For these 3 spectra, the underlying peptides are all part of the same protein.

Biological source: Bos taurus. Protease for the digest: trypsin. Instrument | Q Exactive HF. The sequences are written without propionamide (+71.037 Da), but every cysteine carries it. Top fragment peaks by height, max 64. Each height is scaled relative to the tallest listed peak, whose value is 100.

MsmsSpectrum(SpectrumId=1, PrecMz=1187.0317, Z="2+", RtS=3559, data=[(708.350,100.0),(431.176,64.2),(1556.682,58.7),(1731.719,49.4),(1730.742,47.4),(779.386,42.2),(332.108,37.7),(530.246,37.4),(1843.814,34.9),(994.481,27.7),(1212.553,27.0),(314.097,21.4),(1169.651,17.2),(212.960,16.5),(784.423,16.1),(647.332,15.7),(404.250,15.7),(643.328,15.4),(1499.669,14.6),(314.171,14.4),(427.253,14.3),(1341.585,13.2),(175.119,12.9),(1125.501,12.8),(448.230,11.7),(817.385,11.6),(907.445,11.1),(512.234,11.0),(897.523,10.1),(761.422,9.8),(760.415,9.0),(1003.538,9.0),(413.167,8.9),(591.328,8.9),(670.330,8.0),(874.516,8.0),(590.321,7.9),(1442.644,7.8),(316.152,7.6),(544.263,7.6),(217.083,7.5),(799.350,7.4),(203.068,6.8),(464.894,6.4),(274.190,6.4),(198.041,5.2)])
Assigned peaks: y1 175.12, b2 203.07, internal-SE 217.08, y2 274.19, b3-H2O 314.10, internal-SEV 316.15, b3 332.11, b4-H2O 413.17, b4 431.18, y3 448.23, b5-H2O 512.23, b5 530.25, b6 643.33, y5 708.35, y6 779.39, b7 817.39, y7 907.45, y8 994.48, y9 1125.50, y10 1212.55, y11 1341.59, y12 1442.64, y13 1499.67, y14 1556.68, y15 1730.74, y16 1843.81
Putative IDs:
1. DSEVVLCGGTESMSQAPYCVR | firm, 99%

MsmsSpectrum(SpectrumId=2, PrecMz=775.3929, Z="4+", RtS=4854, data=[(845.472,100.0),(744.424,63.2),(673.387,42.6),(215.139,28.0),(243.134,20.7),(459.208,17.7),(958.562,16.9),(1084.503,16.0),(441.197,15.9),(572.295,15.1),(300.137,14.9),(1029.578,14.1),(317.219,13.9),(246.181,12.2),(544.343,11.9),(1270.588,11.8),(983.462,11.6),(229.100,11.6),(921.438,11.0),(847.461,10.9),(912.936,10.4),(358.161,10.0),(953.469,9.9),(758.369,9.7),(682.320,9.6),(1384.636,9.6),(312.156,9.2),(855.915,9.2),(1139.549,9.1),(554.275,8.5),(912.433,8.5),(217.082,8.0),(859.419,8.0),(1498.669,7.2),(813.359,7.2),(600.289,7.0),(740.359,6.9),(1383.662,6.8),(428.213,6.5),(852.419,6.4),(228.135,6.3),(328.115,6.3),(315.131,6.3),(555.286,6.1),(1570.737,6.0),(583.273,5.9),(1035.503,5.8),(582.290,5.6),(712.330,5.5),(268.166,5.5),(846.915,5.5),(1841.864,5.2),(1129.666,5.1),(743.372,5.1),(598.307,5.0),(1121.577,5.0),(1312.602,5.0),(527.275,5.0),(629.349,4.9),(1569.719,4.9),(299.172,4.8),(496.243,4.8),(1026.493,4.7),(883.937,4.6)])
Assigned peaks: a2 215.14, internal-DT 217.08, internal-VQ 228.14, internal-MP 229.10, b2 243.13, y2 246.18, internal-NLA 299.17, internal-PMA 300.14, internal-AEN 315.13, y3 317.22, b3 358.16, internal-AENL 428.21, b4-H2O 441.20, b4 459.21, y5 544.34, b5-H2O 554.28, b5 572.30, y12²⁺ 629.35, y6 673.39, b6-H2O 740.36, y7 744.42, b6 758.37, y8 845.47, b15-H2O²⁺ 846.92, b15²⁺ 855.92, b7 859.42, b16-H2O²⁺ 912.43, b16-NH3²⁺ 912.94, b16²⁺ 921.44, y9 958.56, b18-H2O²⁺ 1026.49, y10 1029.58, b18²⁺ 1035.50, b16 1841.86
Putative IDs:
1. LEDTLWTGLTDTHVQMPMAITAENLAVK | firm, 99%

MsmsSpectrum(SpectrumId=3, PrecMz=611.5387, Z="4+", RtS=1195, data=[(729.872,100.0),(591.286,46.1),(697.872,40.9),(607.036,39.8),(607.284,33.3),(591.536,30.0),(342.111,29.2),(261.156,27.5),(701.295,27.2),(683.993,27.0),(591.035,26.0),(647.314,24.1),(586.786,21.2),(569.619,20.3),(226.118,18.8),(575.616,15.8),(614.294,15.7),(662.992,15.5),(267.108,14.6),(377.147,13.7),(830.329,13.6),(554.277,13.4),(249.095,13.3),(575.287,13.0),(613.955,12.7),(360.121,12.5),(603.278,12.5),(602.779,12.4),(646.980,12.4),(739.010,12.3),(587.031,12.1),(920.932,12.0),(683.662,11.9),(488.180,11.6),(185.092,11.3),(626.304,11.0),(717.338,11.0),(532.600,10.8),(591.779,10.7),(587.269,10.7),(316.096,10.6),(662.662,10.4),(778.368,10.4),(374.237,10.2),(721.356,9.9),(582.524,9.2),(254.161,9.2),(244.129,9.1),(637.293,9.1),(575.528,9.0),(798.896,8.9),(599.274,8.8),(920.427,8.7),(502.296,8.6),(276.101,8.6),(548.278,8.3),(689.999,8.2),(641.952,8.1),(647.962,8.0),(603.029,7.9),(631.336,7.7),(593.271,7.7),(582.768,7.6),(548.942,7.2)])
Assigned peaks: y2-NH3 244.13, y2 261.16, b3-NH3 360.12, y3 374.24, b3 377.15, b4-NH3 488.18, y4 502.30, y13³⁺ 532.60, y14³⁺ 575.62, prec-H2O⁴⁺ 607.04, prec-NH3⁴⁺ 607.28, y15³⁺ 613.96, y15³⁺ 13C 614.29, y5 631.34, y16³⁺ 646.98, y16³⁺ 13C 647.31, y12-CH4SO²⁺ 697.87, b6-H2O 701.30, y12-NH3²⁺ 721.36, y12²⁺ 729.87, y6 778.37, b7-H2O 830.33, y15²⁺ 920.43, y15²⁺ 13C 920.93
Putative IDs:
1. QTM(+15.99)QVDEHPRPQTTM(+15.99)EQLNK | firm, 99%

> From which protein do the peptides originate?
3-ketoacyl-CoA thiolase, mitochondrial (ACAA2, Q3T0R7).

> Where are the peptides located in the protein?
DSEVVLCGGTESMSQAPYCVR (110-130), LEDTLWTGLTDTHVQMPMAITAENLAVK (144-171), QTMQVDEHPRPQTTMEQLNK (215-234).

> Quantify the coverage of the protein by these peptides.
The peptides include 69 of the 397 residues of the protein (17%).